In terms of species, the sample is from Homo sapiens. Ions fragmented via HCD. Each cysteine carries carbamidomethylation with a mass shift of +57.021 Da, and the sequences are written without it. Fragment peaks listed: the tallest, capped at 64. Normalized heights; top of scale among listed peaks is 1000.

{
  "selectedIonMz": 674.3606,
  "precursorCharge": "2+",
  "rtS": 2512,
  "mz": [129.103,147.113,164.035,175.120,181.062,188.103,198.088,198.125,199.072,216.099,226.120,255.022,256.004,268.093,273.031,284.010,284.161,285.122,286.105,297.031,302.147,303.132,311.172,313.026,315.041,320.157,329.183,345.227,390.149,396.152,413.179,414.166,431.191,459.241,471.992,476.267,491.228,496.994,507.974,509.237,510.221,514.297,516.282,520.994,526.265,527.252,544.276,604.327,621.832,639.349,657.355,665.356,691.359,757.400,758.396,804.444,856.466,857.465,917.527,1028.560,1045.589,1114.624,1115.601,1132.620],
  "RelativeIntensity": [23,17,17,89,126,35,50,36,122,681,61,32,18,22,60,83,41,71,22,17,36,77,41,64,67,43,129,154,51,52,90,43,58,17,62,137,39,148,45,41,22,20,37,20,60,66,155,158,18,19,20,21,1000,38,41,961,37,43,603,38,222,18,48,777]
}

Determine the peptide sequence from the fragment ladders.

The 2+ precursor at m/z 674.3606 corresponds to a neutral mass of 1346.707 Da.

From the C-terminus, the y series, with water plus one proton (19.018) as its origin:
y1 175.120: +156.102 = R
y3 345.227: +170.107 = possibly A + V, or G + L/I (order not shown)
y4 476.267: +131.040 = M
y5 604.327: +128.060 = Q
y6 691.359: +87.032 = S
y7 804.444: +113.085 = L/I
y8 917.527: +113.083 = L/I
y9 1045.589: +128.062 = Q
y10 1132.620: +87.031 = S
From the last y ion to the whole peptide (MH+): 215.09 = possibly N + T, or Q + S (order not shown)

b-ion series, N-terminus onward, starting at 1.007 (a proton):
b2 216.099: +215.092 = possibly N + T, or Q + S (order not shown)
b3 303.132: +87.033 = S
b4 431.191: +128.059 = Q
b5 544.276: +113.085 = L/I
b6 657.355: +113.079 = L/I

These singly charged ions give only part of the sequence: [gap 215.092]SQLLSQM[gap 170.107]R. I and L are not distinguished.

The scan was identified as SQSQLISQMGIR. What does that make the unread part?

- SQ: calculated 215.091, observed 215.092
- GI: calculated 170.106, observed 170.107
Peptide mass: 1346.698 Da (calculated).

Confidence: near certain
Peak annotations:
m/z 175.120: y1
m/z 188.103: a2
m/z 198.088: b2-H2O
m/z 199.072: b2-NH3
m/z 216.099: b2
m/z 285.122: b3-H2O
m/z 286.105: b3-NH3
m/z 303.132: b3
m/z 311.172: SQL-H2O internal
m/z 329.183: SQL internal
m/z 345.227: y3
m/z 413.179: b4-H2O
m/z 414.166: b4-NH3
m/z 431.191: b4
m/z 459.241: y4-NH3
m/z 476.267: y4
m/z 514.297: y9-H2O++
m/z 516.282: a5
m/z 526.265: b5-H2O
m/z 527.252: b5-NH3
m/z 544.276: b5
m/z 604.327: y5
m/z 621.832: y11-H2O++
m/z 639.349: b6-H2O
m/z 657.355: b6
m/z 665.356: precursor-H2O++
m/z 691.359: y6
m/z 804.444: y7
m/z 917.527: y8
m/z 1028.560: y9-NH3
m/z 1045.589: y9
m/z 1115.601: y10-NH3
m/z 1132.620: y10